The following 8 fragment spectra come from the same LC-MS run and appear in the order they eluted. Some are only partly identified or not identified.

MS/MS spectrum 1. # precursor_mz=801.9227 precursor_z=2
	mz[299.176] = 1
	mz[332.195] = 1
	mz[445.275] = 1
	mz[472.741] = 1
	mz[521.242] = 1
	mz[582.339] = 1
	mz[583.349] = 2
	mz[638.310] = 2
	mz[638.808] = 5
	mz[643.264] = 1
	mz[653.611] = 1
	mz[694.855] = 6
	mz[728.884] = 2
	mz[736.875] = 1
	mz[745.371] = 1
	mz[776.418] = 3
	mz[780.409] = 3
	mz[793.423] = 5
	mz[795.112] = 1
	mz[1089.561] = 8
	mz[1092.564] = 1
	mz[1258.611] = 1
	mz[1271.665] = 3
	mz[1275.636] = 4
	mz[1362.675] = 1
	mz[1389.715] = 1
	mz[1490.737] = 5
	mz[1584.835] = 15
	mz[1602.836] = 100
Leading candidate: LTIGEGQQH(cam)HLGGAK
Confidence in the match: 70%
Other candidates: none found
Fragment assignments:
- y4, 332.195
- y5, 445.275
- y6, 582.339
- y7, 776.418
- y10, 1089.561
- y12, 1275.636
- y12²⁺, 638.310
- y13²⁺, 694.855
- y14²⁺, 745.371
- b11, 1271.665
- y12-NH3, 1258.611
- y14-NH3²⁺, 736.875
- parent-NH3²⁺, 793.423
- parent, 1602.836

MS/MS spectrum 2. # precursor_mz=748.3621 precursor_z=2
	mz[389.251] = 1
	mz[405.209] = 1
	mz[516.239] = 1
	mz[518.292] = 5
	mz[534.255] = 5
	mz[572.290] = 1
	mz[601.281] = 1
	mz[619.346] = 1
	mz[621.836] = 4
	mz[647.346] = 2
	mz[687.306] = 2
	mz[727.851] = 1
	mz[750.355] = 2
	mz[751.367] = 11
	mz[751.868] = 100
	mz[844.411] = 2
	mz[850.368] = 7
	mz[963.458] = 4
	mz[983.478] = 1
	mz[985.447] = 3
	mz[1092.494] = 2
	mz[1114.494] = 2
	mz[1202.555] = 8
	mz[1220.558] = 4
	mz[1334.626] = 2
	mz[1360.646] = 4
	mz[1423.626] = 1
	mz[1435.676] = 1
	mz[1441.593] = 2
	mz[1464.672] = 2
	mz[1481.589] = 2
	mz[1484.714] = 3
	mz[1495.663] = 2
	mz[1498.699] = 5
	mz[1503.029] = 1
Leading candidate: no reliable match

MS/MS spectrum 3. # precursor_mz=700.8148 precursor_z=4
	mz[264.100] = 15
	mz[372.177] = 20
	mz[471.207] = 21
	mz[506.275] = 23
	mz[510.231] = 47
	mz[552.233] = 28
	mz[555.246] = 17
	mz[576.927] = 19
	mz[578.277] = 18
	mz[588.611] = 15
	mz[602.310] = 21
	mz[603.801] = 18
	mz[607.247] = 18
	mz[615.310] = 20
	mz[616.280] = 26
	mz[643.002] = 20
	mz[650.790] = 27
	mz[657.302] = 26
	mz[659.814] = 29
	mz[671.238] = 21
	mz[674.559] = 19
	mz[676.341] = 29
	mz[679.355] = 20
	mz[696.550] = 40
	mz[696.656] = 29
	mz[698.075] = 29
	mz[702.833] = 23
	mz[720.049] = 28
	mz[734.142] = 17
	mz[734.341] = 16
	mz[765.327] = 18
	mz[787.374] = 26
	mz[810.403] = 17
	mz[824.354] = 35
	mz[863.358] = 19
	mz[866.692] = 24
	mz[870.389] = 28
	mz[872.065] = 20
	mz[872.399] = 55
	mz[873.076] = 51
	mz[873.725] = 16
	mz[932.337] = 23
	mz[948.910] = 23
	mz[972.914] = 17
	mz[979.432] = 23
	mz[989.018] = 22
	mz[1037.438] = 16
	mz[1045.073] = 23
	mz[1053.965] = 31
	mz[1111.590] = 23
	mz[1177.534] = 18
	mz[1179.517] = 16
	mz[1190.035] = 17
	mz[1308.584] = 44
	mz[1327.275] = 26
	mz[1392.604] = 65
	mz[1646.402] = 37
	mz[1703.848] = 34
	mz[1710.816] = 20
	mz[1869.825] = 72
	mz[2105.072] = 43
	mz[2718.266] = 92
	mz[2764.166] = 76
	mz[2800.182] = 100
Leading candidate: unknown

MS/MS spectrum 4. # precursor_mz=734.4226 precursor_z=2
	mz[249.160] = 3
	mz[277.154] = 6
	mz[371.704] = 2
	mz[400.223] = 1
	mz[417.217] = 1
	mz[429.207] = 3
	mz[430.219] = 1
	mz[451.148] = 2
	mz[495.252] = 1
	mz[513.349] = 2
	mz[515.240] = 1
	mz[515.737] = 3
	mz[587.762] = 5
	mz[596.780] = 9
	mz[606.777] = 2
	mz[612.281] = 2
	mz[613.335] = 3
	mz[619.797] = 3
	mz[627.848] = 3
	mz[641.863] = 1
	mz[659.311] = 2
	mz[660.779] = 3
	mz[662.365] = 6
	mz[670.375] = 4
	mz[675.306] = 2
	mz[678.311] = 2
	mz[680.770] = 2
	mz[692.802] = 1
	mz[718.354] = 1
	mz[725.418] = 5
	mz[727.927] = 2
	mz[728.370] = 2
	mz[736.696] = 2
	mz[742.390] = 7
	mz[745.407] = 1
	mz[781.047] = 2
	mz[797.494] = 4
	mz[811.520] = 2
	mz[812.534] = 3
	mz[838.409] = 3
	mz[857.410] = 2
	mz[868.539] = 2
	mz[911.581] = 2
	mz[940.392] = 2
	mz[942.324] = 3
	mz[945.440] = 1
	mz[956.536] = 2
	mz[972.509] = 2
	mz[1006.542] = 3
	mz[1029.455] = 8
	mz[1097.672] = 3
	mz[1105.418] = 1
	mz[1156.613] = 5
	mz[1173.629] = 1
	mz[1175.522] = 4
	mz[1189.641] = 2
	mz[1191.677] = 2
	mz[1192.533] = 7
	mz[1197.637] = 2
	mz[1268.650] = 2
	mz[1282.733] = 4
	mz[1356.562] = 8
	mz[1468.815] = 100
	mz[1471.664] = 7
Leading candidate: none found

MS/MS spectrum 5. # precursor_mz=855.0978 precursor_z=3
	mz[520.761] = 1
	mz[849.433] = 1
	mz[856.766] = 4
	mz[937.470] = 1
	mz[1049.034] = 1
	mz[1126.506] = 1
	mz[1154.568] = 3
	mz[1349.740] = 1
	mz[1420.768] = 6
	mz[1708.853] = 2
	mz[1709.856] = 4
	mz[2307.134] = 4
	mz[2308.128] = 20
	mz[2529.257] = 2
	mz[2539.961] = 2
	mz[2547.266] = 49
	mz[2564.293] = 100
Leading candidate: no confident match

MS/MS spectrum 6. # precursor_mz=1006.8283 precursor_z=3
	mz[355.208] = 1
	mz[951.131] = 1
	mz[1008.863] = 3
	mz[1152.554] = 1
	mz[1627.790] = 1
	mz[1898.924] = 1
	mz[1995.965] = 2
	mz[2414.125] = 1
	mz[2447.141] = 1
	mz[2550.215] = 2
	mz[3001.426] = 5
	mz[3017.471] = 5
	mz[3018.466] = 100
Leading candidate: VADALTNAVAHVDDMPNALSALSDLHAHK plus a sodium ion in place of a proton (+21.982 Da), site not determined
Confidence in the match: 40%
Other candidates: none found
Fragment assignments:
- y3, 355.208
- b24, 2414.125
- parent, 3018.466

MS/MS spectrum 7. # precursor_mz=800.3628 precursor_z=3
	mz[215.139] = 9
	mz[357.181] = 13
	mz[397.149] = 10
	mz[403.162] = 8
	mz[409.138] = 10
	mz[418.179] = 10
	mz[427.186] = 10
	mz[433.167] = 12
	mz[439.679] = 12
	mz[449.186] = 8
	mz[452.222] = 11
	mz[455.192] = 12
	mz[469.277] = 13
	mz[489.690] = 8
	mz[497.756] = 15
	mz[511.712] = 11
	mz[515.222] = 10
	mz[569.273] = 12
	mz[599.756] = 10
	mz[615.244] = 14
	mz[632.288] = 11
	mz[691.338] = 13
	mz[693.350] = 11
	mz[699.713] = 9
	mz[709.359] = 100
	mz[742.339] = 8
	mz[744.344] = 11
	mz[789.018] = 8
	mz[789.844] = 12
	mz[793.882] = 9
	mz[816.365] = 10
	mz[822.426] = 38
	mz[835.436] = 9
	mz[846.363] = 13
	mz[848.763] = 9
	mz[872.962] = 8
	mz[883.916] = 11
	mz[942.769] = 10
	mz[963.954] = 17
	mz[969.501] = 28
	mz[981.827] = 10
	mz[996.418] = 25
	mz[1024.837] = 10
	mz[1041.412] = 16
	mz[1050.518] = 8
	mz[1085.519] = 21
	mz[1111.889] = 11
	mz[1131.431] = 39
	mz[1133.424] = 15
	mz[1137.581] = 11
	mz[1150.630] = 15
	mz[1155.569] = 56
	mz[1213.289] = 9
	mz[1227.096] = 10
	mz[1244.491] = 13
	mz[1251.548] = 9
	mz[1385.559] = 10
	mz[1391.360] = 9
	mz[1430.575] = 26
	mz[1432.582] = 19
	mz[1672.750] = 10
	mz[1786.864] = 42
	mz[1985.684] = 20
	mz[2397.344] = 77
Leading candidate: FGSYC(cam)PTTC(cam)GIADFLST(-h2o)YQTK
Confidence in the match: 10%
Other candidates: FGSYC(cam)PTTC(cam)GIADFLSTYQT(-h2o)K (10%); FGSYC(cam)PTTC(cam)GIADFLS(-h2o)TYQTK (5%)
Too few site-determining ions to place the modification firmly.
Fragment assignments under the best match:
- y6, 709.359
- y7, 822.426
- y8, 969.501
- y10, 1155.569
- y14²⁺, 793.882
- b4, 455.192
- b10, 1131.431
- b11, 1244.491
- b13, 1430.575
- y6-H2O, 691.338
- y10-H2O²⁺, 569.273
- y16-H2O²⁺, 883.916
- y17-H2O²⁺, 963.954

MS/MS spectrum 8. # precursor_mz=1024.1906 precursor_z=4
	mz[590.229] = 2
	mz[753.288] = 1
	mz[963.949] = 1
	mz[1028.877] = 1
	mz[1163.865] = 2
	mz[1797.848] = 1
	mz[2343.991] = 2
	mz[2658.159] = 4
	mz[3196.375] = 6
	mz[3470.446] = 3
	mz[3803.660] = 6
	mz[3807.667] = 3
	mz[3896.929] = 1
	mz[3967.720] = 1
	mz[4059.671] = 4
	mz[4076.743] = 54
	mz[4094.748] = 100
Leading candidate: not identified

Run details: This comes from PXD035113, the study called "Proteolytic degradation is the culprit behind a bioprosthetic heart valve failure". The origin of the sample is Homo sapiens. The study asks which factors drive structural valve deterioration of bioprosthetic heart valves fixed with ethylene glycol diglycidyl ether (EGDE) instead of glutaraldehyde. Proteomes of EGDE-treated bioprosthetic valves explanted because of structural valve deterioration were compared with native aortic valves excised for calcific aortic valve disease. The proteins were cleaved with trypsin. The spectra were recorded on maXis.